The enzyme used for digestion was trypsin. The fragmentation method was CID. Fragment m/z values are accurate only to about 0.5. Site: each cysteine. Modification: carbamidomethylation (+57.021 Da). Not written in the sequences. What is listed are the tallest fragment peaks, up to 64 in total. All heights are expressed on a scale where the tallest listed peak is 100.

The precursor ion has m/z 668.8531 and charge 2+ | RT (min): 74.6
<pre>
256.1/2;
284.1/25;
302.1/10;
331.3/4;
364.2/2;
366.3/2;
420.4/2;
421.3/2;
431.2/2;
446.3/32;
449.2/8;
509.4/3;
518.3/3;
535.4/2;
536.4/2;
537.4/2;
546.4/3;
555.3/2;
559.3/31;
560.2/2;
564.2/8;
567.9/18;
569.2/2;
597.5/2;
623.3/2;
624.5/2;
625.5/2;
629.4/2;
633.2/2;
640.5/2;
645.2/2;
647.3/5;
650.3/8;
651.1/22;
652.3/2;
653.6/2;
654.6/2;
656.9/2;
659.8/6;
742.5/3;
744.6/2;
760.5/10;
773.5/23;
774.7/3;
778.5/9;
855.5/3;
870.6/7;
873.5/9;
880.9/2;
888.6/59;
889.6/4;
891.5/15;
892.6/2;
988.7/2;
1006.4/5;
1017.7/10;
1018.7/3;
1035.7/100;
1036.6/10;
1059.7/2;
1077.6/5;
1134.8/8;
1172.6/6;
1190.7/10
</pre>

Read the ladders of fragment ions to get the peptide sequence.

With a charge of 2+, the precursor at m/z 668.8531 amounts to 1335.692 Da as a neutral molecule.

y series (read from the C-terminus; start 19.018, water plus a proton):
y? 331.3: +312.3 = possibly R + R
y? 446.3: +115.0 = D
y? 559.3: +113.0 = L/I
y? 773.5: +214.2 = maybe D + V, or L/I + T; order not shown
y? 888.6: +115.1 = D
y? 1035.7: +147.1 = F
y? 1134.8: +99.1 = V
Whole peptide (MH+) minus the last y ion: 201.9 = maybe A + M, or D + S, or T + T; order not shown

b series | from N-terminus | start H+ (1.007):
b? 302.1: +301.1 = maybe D + W; order not shown
b? 449.2: +147.1 = F
b? 564.2: +115.0 = D
b? 778.5: +214.3 = maybe D + V, or L/I + T; order not shown
b? 891.5: +113.0 = L/I
b? 1006.4: +114.9 = D
b? 1077.6: +71.2 = A
b? 1190.7: +113.1 = L/I
Gap from the last b ion to MH+ - H2O: 128.0 = K/Q

Partial sequence: [201.9 Da]VFD[214.3 Da]LDAL(K/Q). L stands for leucine or isoleucine, which have the same mass.

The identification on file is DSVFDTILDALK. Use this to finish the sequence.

201.9 = DS (calculated 202.059)
214.3 = TI (calculated 214.132)
Peptide mass: 1335.692 Da (calculated).

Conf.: 99%
Peak labels: {"b(3)-H2O": 284.1, "b(3)": 302.1, "y(3)": 331.3, "a(4)": 421.3, "y(4)": 446.3, "b(4)": 449.2, "y(9)-H2O++": 509.4, "y(9)++": 518.3, "b(5)-H2O": 546.4, "y(5)": 559.3, "y(5) iso1": 560.2, "b(5)": 564.2, "y(10)++": 567.9, "b(6)-H2O": 647.3, "y(6)-H2O": 654.6, "precursor-H2O++": 659.8, "b(7)-H2O": 760.5, "y(7)": 773.5, "y(7) iso1": 774.7, "b(7)": 778.5, "y(8)-H2O": 870.6, "b(8)-H2O": 873.5, "y(8)": 888.6, "y(8) iso1": 889.6, "b(8)": 891.5, "b(8) iso1": 892.6, "b(9)": 1006.4, "y(9)-H2O": 1017.7, "y(9)": 1035.7, "y(9) iso1": 1036.6, "b(10)": 1077.6, "y(10)": 1134.8, "b(11)-H2O": 1172.6, "b(11)": 1190.7}